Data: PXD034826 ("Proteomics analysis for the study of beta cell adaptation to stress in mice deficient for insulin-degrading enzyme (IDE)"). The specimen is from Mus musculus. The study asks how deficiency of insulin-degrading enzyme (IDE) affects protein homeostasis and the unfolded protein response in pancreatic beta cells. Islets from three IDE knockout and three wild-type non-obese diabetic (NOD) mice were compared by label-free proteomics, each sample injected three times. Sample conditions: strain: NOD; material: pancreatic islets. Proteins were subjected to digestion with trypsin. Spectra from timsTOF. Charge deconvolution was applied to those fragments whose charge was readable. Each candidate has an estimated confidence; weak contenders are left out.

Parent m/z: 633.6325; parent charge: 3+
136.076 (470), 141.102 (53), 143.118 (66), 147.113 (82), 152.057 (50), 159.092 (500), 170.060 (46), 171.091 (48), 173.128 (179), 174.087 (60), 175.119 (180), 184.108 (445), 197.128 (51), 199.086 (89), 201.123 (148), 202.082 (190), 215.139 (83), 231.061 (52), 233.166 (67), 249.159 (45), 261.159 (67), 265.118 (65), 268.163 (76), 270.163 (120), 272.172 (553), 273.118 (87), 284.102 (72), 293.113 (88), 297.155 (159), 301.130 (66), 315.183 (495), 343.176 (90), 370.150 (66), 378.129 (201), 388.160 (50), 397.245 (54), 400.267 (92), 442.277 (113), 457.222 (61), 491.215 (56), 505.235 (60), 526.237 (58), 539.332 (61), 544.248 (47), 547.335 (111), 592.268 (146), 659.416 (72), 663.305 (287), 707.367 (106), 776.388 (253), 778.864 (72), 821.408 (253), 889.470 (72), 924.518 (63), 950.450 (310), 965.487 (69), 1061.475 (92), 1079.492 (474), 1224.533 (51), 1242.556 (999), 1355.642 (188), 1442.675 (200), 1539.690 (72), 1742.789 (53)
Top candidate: [+57.0215]-VWNSIYEENC[+57.0215]FKPR
Estimated probability: 80%
Observed mass: 1897.876 Da
Fragment ions:
136.076,imm. Y
159.092,imm. W
173.128,internal-SI-CO
174.087,internal-NS-CO
175.119,y1
201.123,internal-SI
202.082,internal-NS
265.118,internal-YE-CO
272.172,y2
293.113,internal-YE
301.130,internal-WN
315.183,a2
343.176,b2
370.150,internal-WNS-H2O
388.160,internal-WNS
400.267,y3
457.222,b3
526.237,b4-H2O
544.248,b4
547.335,y4
707.367,y5
778.864,y12 2+
821.408,y6
950.450,y7
1079.492,y8
1242.556,y9
1355.642,y10
1442.675,y11
1539.690,y12-NH3
1742.789,y13